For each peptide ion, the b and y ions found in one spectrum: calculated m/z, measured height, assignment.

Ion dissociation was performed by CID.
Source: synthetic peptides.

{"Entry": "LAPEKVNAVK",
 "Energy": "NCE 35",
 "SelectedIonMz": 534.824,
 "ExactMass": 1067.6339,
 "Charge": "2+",
 "ms2": [[442.764,100,"y8(2+)"],[478.282,3,"y9(2+)"],[658.425,1,"y6"],[884.520,5,"y8"],[922.536,1,"b9"]]}

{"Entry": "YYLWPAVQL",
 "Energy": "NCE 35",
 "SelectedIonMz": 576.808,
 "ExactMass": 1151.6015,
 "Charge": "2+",
 "ms2": [[260.160,9,"y2"],[440.218,22,"b3"],[527.319,100,"y5"],[626.297,87,"b4"],[713.398,9,"y6"],[893.456,26,"b7"],[1021.514,26,"b8"]]}

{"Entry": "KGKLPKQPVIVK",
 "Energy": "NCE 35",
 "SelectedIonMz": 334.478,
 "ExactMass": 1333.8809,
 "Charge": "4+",
 "ms2": [[147.113,9,"y1"],[180.136,2,"y3(2+)"],[246.181,11,"y2"],[278.197,11,"y5(2+)"],[293.192,2,"b8(3+)"],[303.536,2,"y8(3+)"],[326.729,50,"b6(2+)"],[359.265,100,"y3"],[363.910,9,"b10(3+)"],[390.758,7,"b7(2+)"],[402.936,7,"y11(3+)"],[439.285,7,"b8(2+)"],[454.800,7,"y8(2+)"],[488.819,7,"b9(2+)"]]}

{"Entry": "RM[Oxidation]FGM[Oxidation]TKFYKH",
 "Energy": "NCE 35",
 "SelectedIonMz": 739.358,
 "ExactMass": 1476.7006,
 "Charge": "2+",
 "ms2": [[594.303,2,"y4"],[597.775,16,"b9(2+)"],[661.823,100,"b10(2+)"],[722.398,7,"y5"],[884.412,5,"b7"],[1031.480,7,"b8"],[1194.543,7,"b9"],[1322.638,16,"b10"]]}

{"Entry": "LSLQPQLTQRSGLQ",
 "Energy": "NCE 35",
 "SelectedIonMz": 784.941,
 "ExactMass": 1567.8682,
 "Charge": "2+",
 "ms2": [[314.207,10,"b3"],[404.214,1,"y4"],[442.266,14,"b4"],[560.315,10,"y5"],[564.312,20,"y10(2+)"],[626.854,2,"b11(2+)"],[628.341,8,"y11(2+)"],[655.365,10,"b12(2+)"],[667.377,4,"b6"],[684.883,11,"y12(2+)"],[688.374,8,"y6"],[711.907,53,"b13(2+)"],[789.421,3,"y7"],[881.509,4,"b8"],[902.505,5,"y8"],[1009.568,4,"b9"],[1030.564,2,"y9"],[1127.617,100,"y10"],[1165.669,6,"b10"],[1252.701,3,"b11"],[1255.675,4,"y11"],[1309.722,2,"b12"],[1422.806,2,"b13"]]}

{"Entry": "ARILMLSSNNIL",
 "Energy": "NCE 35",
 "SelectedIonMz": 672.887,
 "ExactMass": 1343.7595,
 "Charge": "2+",
 "ms2": [[228.146,1,"b2"],[245.186,2,"y2"],[341.230,1,"b3"],[349.723,3,"b6(2+)"],[454.314,7,"b4"],[550.798,42,"b10(2+)"],[560.304,3,"y5"],[585.354,11,"b5"],[607.340,100,"b11(2+)"],[637.368,1,"y11(2+)"],[647.336,7,"y6"],[698.438,17,"b6"],[760.420,6,"y7"],[785.470,7,"b7"],[872.502,3,"b8"],[891.460,4,"y8"],[986.545,3,"b9"],[1100.588,10,"b10"],[1117.629,2,"y10"]]}

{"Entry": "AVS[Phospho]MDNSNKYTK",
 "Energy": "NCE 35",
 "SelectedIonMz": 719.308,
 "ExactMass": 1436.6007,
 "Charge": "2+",
 "ms2": [[248.160,21,"y2"],[338.111,13,"b3"],[411.224,50,"y3"],[427.722,11,"y7(2+)"],[469.152,2,"b4"],[485.235,4,"y8(2+)"],[514.199,1,"b9(2+)"],[539.319,12,"y4"],[550.756,63,"y9(2+)"],[584.179,32,"b5"],[634.255,100,"y10(2+)"],[646.255,11,"b11(2+)"],[653.362,42,"y5"],[683.789,8,"y11(2+)"],[698.221,18,"b6"],[740.394,26,"y6"],[785.254,5,"b7"],[854.437,89,"y7"],[899.296,2,"b8"],[969.464,53,"y8"],[1027.391,9,"b9"],[1100.504,58,"y9"],[1190.455,7,"b10"],[1267.502,7,"y10"],[1291.502,10,"b11"]]}

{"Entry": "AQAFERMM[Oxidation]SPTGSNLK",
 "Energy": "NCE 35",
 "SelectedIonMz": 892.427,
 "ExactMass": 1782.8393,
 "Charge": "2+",
 "ms2": [[518.293,33,"y5"],[703.352,67,"b6"],[716.394,100,"y7"],[792.879,67,"y14(2+)"],[803.426,100,"y8"],[819.374,100,"b15(2+)"],[834.393,33,"b7"],[856.908,33,"y15(2+)"],[981.428,100,"b8"],[1068.460,100,"b9"]]}